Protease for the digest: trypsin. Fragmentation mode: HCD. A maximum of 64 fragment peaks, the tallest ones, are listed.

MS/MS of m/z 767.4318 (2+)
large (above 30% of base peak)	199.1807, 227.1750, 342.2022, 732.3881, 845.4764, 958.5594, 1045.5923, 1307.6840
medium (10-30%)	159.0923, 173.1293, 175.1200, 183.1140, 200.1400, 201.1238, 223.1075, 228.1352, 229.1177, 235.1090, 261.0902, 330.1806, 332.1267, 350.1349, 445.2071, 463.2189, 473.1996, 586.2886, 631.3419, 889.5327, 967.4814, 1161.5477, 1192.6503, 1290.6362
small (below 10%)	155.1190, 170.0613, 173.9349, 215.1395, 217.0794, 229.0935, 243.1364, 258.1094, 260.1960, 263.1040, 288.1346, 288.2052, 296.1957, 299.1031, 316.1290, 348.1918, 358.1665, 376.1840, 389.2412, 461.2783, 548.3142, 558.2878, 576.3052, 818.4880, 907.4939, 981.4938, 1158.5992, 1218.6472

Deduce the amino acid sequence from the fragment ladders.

In neutral form, the 2+ precursor at m/z 767.4318 has a mass of 1532.849 Da.

The y series is read from the C-terminus and starts from water plus a proton (19.018):
y2 260.1960: +241.1782 = a gap that could be K + L/I
y3 389.2412: +129.0452 = E
y5 631.3419: +242.1007 = a gap that could be N + Q
y6 732.3881: +101.0462 = T
y7 845.4764: +113.0883 = L/I
y8 958.5594: +113.0830 = L/I
y9 1045.5923: +87.0329 = S
y10 1192.6503: +147.0580 = F
y11 1307.6840: +115.0337 = D
Last y -> MH+ (whole peptide): 226.17 = maybe L/I + L/I

Reading the b ions from the N-terminus, with a proton (1.007) as the start:
b2 227.1750: +226.1677 = maybe L/I + L/I
b3 342.2022: +115.0272 = D
b5 576.3052: +234.1030 = a gap that could be A + Y, or F + S, or H + P

What the steps support is <gap 226.1677>DFSLLT<gap 242.1007>E<gap 241.1782>; they leave the rest open. Any L could be I.

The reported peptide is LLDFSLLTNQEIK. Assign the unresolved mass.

Gap 226.1677 -> LL (226.168)
Gap 242.1007 -> NQ (242.102)
Gap 241.1782 -> IK (241.179)
The peptide's calculated mass is 1532.845 Da.

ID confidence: 0.99
Assignments:
| m/z | ion |
|---|---|
| 199.1807 | a2 |
| 732.3881 | y6 |
| 342.2022 | b3 |
| 845.4764 | y7 |
| 1307.6840 | y11 |
| 1045.5923 | y9 |
| 227.1750 | b2 |
| 958.5594 | y8 |
| 1192.6503 | y10 |
| 201.1238 | SL internal |
| 463.2189 | LDFS internal |
| 631.3419 | y5 |
| 235.1090 | FS internal |
| 173.1293 | SL-CO internal |
| 473.1996 | TNQE internal |
| 330.1806 | FSL-H2O internal |
| 183.1140 | SL-H2O internal |
| 332.1267 | DFS-H2O internal |
| 229.1177 | LD internal |
| 350.1349 | DFS internal |
| 389.2412 | y3 |
| 263.1040 | DF internal |
| 243.1364 | EI internal |
| 558.2878 | b5-H2O |
| 348.1918 | FSL internal |
| 576.3052 | b5 |
| 461.2783 | FSLL internal |
| 260.1960 | y2 |
| 215.1395 | LT internal |
| 258.1094 | QE internal |
| 376.1840 | LDF internal |